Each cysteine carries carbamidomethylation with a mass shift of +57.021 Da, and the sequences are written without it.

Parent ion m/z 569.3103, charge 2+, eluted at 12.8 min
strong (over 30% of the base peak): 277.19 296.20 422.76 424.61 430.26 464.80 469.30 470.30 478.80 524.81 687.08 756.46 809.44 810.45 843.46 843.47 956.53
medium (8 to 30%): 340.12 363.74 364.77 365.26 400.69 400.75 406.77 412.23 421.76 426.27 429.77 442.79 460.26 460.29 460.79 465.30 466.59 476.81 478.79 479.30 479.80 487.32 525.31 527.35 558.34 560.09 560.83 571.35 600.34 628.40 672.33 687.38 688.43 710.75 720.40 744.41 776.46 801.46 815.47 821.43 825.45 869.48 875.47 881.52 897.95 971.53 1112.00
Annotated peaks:
  809.44 y7
  469.30 y8^2 +K
  430.26 b4
  558.34 b5 +K
  687.38 b6 +E
  744.41 b7 +G
  843.46 b8 +V
  956.53 b9 +L
  478.80 b9^2
  277.19 y2-H2O
  412.23 b4-H2O
  825.45 b8-H2O
  815.47 a8
Best match: AEKTKEGVLY
ID confidence: 99%
Other contenders: none close
Modified residues: none; Elemental formula: C51H84N12O17; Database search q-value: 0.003; Protein match: Beta-synuclein (SNCB, Q16143); Organism: Homo sapiens

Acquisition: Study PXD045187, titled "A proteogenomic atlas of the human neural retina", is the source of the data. This one is from Homo sapiens. The sample: material: neural retina; clinical group: healthy (no visual impairment). Digestion protease: chymotrypsin. Data acquired on timsTOF Pro 2. Fragment m/z values are accurate only to about 0.5.